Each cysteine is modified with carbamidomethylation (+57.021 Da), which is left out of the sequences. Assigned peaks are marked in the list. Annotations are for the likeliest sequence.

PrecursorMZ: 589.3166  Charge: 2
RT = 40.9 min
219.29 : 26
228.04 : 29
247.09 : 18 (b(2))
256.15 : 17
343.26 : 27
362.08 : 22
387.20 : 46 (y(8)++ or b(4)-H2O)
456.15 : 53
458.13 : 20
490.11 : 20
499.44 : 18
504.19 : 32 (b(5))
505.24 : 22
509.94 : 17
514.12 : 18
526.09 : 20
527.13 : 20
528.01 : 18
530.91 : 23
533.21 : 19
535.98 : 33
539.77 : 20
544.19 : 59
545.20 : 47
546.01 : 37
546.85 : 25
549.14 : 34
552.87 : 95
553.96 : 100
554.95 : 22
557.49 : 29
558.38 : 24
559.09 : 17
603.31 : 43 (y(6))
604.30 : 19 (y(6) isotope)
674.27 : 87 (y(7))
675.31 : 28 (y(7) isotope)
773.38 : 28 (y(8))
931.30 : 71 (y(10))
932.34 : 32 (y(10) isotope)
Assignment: FVSAVANSGIGR
Match probability: 90%
Modifications: none | Formula: C51H84N16O16 | Matched intensity: 30% | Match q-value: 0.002 | Source protein: NADH-quinone oxidoreductase subunit L (nuoL, Q88FG7) | Location: 521-532 | Measured neutral mass: 1176.619 Da | Residues whose order the peaks leave open: F1-V2, S3-A4, N7-R12

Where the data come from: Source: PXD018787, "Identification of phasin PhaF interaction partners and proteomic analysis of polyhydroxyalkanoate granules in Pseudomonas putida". The sample material stems from Pseudomonas putida KT2440. Sample details: strain: KT2440; material: PHA granules; medium: M63 nitrogen-limited minimal medium with 15 mM sodium octanoate; time: 24 hours; extract: glycerol gradient granule isolation. Proteins were proteolysed with trypsin. Run on LTQ Orbitrap Velos, fragmented with CID. Low-resolution MS/MS; allow 0.5 m/z on fragment masses.